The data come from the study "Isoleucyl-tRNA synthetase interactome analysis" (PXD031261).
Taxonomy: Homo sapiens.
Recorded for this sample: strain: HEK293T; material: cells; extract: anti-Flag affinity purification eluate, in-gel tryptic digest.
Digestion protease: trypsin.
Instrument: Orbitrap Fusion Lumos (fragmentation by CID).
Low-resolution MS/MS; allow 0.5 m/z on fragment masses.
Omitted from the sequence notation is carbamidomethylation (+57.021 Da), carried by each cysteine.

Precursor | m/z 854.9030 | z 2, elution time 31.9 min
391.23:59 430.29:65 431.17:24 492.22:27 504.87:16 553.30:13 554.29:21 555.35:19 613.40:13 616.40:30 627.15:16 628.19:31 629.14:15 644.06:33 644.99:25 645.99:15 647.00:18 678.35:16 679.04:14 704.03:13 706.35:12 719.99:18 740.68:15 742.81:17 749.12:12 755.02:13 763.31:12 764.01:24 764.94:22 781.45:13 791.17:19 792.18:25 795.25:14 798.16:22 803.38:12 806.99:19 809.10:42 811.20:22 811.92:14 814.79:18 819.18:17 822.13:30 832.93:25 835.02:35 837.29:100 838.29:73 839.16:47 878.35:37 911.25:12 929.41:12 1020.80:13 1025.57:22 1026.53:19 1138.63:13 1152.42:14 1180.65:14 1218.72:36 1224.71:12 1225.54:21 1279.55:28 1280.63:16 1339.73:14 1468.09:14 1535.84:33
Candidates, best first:
* QLQNSLM[+15.9949]DFGEPWK: almost certain
Modified residues: oxidation on M7
Calculated monoisotopic mass: 1707.7927 Da
Matched intensity: 24%
Cleavages seen: 9 of 13
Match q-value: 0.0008
From protein: Threonine--tRNA ligase 2, cytoplasmic (TARS3, A2RTX5)
Protein positions: 597-610
Organism: Homo sapiens
Observed mass: 1707.791 Da
Residues whose order the peaks leave open: L2-Q3, G10-E11, P12-K14
Annotated peaks: 430.29 (y3), 431.17 (y3 iso1), 553.30 (b5-H2O), 554.29 (b5-NH3), 613.40 (y10^2), 616.40 (y5), 763.31 (y6), 791.17 (y13^2), 878.35 (y7), 929.41 (b8-NH3), 1025.57 (y8), 1138.63 (y9), 1225.54 (y10), 1279.55 (b11), 1280.63 (b11 iso1), 1339.73 (y11)